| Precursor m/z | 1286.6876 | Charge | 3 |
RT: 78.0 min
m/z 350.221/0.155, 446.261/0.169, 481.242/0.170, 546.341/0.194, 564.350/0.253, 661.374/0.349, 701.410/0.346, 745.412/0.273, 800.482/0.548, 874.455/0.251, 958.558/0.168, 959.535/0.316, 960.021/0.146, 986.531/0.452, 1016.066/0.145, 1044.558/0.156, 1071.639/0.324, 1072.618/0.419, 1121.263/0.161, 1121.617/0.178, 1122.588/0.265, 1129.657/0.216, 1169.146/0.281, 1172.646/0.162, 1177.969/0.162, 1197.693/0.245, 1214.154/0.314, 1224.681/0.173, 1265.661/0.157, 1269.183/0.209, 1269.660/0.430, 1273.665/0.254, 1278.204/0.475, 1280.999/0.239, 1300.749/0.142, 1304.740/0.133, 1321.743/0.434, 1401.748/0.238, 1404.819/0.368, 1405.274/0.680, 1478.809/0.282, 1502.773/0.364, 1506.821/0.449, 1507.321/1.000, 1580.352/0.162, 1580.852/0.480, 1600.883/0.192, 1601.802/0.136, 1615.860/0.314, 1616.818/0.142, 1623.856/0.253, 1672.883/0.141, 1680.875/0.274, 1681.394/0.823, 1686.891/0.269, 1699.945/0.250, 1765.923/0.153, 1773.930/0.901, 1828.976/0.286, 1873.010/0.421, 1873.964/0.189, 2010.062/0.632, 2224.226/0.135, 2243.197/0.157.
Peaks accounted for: y9 (959.54) | y12 +PPA (1224.68) | y13 +P (1321.74) | y13++ (661.37) | y19++ (1016.07) | y20++ +I (1072.62) | y22++ +HI (1197.69) | y29++ (1506.82) | y30++ +F (1580.35) | y31++ +S (1623.86) | y32++ +N (1680.88) | y34++ +GI (1765.92) | b34++ (1686.89) | b6-NH3 (481.24) | prec-NH3+++ (1281.00) | internal VHI (350.22) | y29++ isotope (1507.32) | y30++ isotope (1580.85)
Peptide: GGNVGINSFGFGGSNVHIILRPNTQPPPAPAPHATLPR
Conf.: 90%
Modifications: none; Molecular formula: C173H269N53O48; Theoretical neutral mass: 3857.0238 Da; Precursor mass error: +4.5 ppm; Bond coverage: 12 of 37; Source protein: Fatty acid synthase (FASN, P49327); Precursor neutral mass: 3857.041 Da; Residues the ladder does not order: G1-V4, G5-I6, G10-V16, H17-I18, L20-Q25, P27-A29, P30-A34, T35-R38

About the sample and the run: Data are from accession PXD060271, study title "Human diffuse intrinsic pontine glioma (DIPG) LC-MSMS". The sample under study is from Homo sapiens. The study examines how H3.3K27M oncohistones drive CREB5/ID1 expression to sustain stem-like states in diffuse intrinsic pontine glioma (DIPG) cells, and how CREB5 works with the chromatin remodeler BRG1. This dataset is an anti-Flag immunoprecipitation mass spectrometry experiment in DIPG cells, comparing a Flag-tagged bait with an empty vector control. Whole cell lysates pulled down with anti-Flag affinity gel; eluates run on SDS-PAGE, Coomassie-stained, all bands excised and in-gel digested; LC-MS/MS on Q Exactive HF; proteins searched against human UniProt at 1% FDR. Proteolysis was carried out with trypsin. MS instrument: Q Exactive HF | fragmentation: HCD.